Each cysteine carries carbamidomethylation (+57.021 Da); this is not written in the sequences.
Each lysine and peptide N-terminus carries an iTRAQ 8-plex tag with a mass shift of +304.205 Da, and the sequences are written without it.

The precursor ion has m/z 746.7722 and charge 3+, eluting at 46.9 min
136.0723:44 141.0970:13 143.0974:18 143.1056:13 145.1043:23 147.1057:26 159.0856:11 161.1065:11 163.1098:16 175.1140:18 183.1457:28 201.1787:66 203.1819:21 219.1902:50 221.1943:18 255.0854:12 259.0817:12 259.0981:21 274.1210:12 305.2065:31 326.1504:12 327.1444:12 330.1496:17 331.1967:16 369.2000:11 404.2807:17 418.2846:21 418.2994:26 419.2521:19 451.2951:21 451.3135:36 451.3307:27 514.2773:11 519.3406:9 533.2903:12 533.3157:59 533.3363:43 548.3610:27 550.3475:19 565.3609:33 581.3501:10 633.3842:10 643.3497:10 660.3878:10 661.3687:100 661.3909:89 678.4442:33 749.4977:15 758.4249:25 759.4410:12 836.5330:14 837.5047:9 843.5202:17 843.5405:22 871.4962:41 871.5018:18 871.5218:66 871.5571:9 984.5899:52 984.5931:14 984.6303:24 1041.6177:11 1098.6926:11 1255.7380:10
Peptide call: LDQPIILTGFSALNK
Confidence: 99%
Modified residues: only the fixed ones
Formula: C89[13C]14H172N24[15N]2O28
Theoretical neutral mass: 2237.3245 Da
Precursor error: -13.3 ppm
Intensity explained: 27%
Backbone bonds with an ion: 10 of 14
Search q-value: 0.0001
Observed mass: 2237.295 Da
Residues whose order the peaks leave open: L7-G9, F10-A12
Marked peaks: {"451.31": "y_1", "565.36": "y_2", "678.44": "y_3", "418.30": "b_1", "533.32": "b_2", "661.39": "b_3", "758.42": "b_4", "871.52": "b_5", "984.59": "b_6", "1255.74": "b_9", "633.38": "a_3", "843.52": "a_5"}

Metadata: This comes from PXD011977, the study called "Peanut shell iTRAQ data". Taxonomy: Arachis hypogaea. Sample conditions: run type: fraction series; material: shell; extract: high-pH reversed-phase peptide fraction; itraq channels: mixed treatment conditions. Digestion enzyme: trypsin. What were the spectra measured on? TripleTOF 5600.